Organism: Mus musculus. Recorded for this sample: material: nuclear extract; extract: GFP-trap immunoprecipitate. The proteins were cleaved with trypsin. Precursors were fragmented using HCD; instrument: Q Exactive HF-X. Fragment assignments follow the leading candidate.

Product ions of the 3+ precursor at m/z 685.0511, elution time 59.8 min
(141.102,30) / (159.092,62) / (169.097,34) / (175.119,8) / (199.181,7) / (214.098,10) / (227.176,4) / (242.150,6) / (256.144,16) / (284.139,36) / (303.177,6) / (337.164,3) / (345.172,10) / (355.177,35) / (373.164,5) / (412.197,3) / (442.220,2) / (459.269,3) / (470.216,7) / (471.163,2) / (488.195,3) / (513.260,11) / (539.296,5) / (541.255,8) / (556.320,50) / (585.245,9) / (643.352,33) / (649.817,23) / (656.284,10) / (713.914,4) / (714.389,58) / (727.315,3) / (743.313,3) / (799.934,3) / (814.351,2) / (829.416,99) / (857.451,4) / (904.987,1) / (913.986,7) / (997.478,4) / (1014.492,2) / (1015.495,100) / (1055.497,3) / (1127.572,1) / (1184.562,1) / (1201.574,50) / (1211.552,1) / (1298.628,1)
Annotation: 199.181: a2, 913.986: y17 2+, 857.451: y16 2+, 227.176: b2, 713.914: y13 2+, 799.934: y15 2+, 904.987: y17-H2O 2+
Top hit: LLIDGDGAGDDRRINLLVK [60%]; else something unlisted [40%]
Precursor neutral mass: 2052.131 Da
Likely co-fragmented peptide: APWWDASPGVQR [z=2] - 169.097: b2, 175.119: y1, 303.177: y2, 355.177: b3, 459.269: y4, 541.255: b4, 556.320: y5, 643.352: y6, 656.284: b5, 714.389: y7, 727.315: b6, 814.351: b7, 829.416: y8, 1015.495: y9, 1201.574: y10, 1298.628: y11